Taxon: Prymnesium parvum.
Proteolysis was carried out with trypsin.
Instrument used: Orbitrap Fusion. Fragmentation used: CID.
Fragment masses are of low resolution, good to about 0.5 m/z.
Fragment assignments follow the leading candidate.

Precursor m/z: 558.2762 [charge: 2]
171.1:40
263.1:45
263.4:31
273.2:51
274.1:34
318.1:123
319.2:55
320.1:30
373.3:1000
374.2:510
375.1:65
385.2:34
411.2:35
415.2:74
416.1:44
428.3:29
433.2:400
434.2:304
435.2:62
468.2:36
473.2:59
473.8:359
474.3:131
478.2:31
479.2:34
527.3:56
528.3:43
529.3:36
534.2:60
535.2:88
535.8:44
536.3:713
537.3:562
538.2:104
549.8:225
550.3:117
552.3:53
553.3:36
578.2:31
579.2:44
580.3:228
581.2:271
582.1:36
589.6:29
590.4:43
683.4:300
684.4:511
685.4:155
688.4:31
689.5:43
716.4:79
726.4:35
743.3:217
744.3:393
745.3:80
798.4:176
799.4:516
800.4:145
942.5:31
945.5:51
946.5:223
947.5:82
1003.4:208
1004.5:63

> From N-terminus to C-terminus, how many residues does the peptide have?
Residues: 9.

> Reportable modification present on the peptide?
Modifications to report: none.

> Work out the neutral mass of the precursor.
The expression (m/z − 1.00728) × 2 evaluates to 1114.538 Da.

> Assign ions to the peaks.
373.3 y3
536.3 y4
683.4 y5
798.4 y6
945.5 y7
473.2 y7^2+
171.1 b2
318.1 b3
433.2 b4
580.3 b5
743.3 b6
415.2 b4-18
552.3 a5

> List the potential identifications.
LGFDFYPTR
Probability: 99%
Competing matches: none close